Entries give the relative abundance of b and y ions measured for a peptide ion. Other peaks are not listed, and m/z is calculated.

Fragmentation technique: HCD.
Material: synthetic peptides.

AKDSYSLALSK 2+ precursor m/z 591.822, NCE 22
147.113  5 y1
200.139  47 b2
234.145  14 y2
315.166  16 b3
347.229  6 y3
402.198  5 b4
418.266  5 y4
518.769  1 b10 2+
531.350  3 y5
556.303  24 y10 2+
565.262  7 b5
618.382  16 y6
652.294  2 b6
765.378  4 b7
781.445  12 y7
836.415  5 b8
868.477  22 y8
949.499  10 b9
983.504  100 y9
1036.531  5 b10

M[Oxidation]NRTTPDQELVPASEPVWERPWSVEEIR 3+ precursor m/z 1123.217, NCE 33
175.119  30 y1
480.714  5 b8 2+
545.235  21 b9 2+
586.315  100 y9 2+
601.777  11 b10 2+
620.282  10 b5
650.836  9 y10 2+
743.875  19 y11 2+
832.362  31 b7
841.936  76 y13 2+
949.973  9 y15 2+
1015.521  5 y8
1034.018  42 y17 2+
1083.553  8 y18 2+
1089.463  17 b9
1140.095  7 y19 2+
1171.622  25 y9
1202.547  10 b10
1268.645  20 y21 2+
1300.664  10 y10
1301.615  43 b11
1362.148  6 b23 2+
1374.685  10 y23 2+
1469.705  9 b13
1476.203  7 b25 2+
1685.780  9 b15

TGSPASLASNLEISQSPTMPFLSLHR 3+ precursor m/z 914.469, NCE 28
175.119  24 y1
313.193  7 y5 2+
414.198  12 b5
425.262  8 y3
435.253  11 y7 2+
501.230  8 b6
512.294  21 y4
599.824  38 y10 2+
614.314  14 b7
643.340  13 y11 2+
685.352  8 b8
750.885  11 y13 2+
772.384  23 b9
807.427  18 y14 2+
869.499  100 y7
886.427  20 b10
928.490  14 y16 2+
999.511  11 b11
1000.540  17 y8
1029.028  31 y18 2+
1064.546  72 y19 2+
1121.089  24 y20 2+
1128.553  19 b12
1164.604  42 y21 2+
1198.640  87 y10
1241.637  13 b13
1248.649  19 y23 2+
1285.672  23 y11
1413.731  23 y12
1500.763  18 y13

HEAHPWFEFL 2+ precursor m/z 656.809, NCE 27
132.102  12 y1
267.109  9 b2
279.170  37 y2
338.146  5 b3
379.672  23 b6 2+
453.206  24 b7 2+
475.205  40 b4
517.728  100 b8 2+
591.262  42 b9 2+
758.337  13 b6
838.413  14 y6
905.405  12 b7
1034.448  30 b8

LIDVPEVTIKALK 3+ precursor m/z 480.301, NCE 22
147.113  1 y1
227.175  19 b2
260.197  1 y2
331.234  1 y3
337.234  1 y6 2+
342.202  5 b3
386.768  1 y7 2+
441.271  2 b4
459.329  1 y4
499.816  79 y9 2+
549.350  10 y10 2+
572.413  1 y5
606.864  100 y11 2+
663.406  15 y12 2+
667.366  1 b6
673.461  3 y6
772.529  2 y7
901.572  1 y8
998.624  8 y9

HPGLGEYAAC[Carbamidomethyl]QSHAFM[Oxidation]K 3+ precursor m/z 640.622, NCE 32
147.113  18 y1
235.119  100 b2
292.140  3 b3
294.148  18 y2
368.676  4 y6 2+
377.680  4 b7 2+
405.224  3 b4
413.198  7 b8 2+
432.705  1 y7 2+
441.217  14 y3
448.717  3 b9 2+
462.246  2 b5
512.254  16 y4
512.721  9 y8 2+
528.732  1 b10 2+
548.239  8 y9 2+
583.758  5 y10 2+
591.289  23 b6
636.277  5 b12 2+
649.313  13 y5
665.289  6 y11 2+
704.807  4 b13 2+
729.811  2 y12 2+
736.345  32 y6
740.325  6 b14 2+
754.352  23 b7
758.321  9 y13 2+
813.860  3 b15 2+
814.863  6 y14 2+
825.389  19 b8
843.374  11 y15 2+
864.403  9 y7
887.377  3 b16 2+
891.901  16 y16 2+
896.426  15 b9
1024.434  13 y8
1056.457  3 b10
1095.471  11 y9
1166.508  7 y10
1184.515  1 b11
1271.547  2 b12
1329.571  3 y11

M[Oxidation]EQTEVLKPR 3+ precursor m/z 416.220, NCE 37
136.589  1 y2 2+
175.119  35 y1
200.637  2 y3 2+
257.179  5 y4 2+
272.172  100 y2
277.085  4 b2
306.713  7 y5 2+
371.235  4 y6 2+
400.267  61 y3
405.144  4 b3
421.758  5 y7 2+
485.788  1 y8 2+
506.192  1 b4
513.351  73 y4
612.419  26 y5
635.234  1 b5
741.462  10 y6
842.509  7 y7

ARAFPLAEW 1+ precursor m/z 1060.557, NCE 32
205.097  16 y1
228.146  29 b2
299.183  22 b3
446.251  35 b4
615.314  100 y5
656.388  14 b6
727.425  23 b7
762.382  12 y6
856.468  71 b8

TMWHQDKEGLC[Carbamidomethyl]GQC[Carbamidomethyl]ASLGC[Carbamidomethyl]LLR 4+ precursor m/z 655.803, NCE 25
175.119  8 y1
233.095  4 b2
281.163  2 y4 2+
288.203  6 y2
309.673  5 y5 2+
366.215  8 y6 2+
401.287  8 y3
409.731  4 y7 2+
524.562  6 b13 3+
556.234  2 b4
561.318  17 y4
577.906  10 b14 3+
613.785  4 b10 2+
618.339  100 y5
630.596  8 b16 3+
693.800  6 b11 2+
722.311  4 b12 2+
731.423  25 y6
778.336  2 b20 3+
786.340  22 b13 2+
818.455  41 y7
866.355  15 b14 2+
889.492  7 y8
901.874  11 b15 2+
945.390  19 b16 2+
1049.523  4 y9

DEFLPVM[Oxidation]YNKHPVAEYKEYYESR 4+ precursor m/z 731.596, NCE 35
175.119  13 y1
245.077  100 b2
262.151  19 y2
391.194  5 y3
392.145  37 b3
487.733  3 y7 2+
505.229  2 b4
511.912  1 y12 3+
554.257  10 y4
569.264  5 y8 2+
638.311  1 y15 3+
669.304  6 y10 2+
717.320  16 y5
718.838  1 y11 2+
736.354  1 b18 3+
741.677  5 y17 3+
767.365  19 y12 2+
774.700  2 y18 3+
807.051  18 y19 3+
835.894  6 y13 2+
844.746  2 y20 3+
846.363  18 y6
899.942  2 y14 2+
956.963  2 y15 2+
974.458  6 y7
975.459  3 b16 2+
1038.495  4 y16 2+
1039.506  3 b17 2+
1112.012  5 y17 2+
1137.521  5 y8
1161.547  1 y18 2+
1210.073  1 y19 2+
1266.564  2 y9
1337.601  5 y10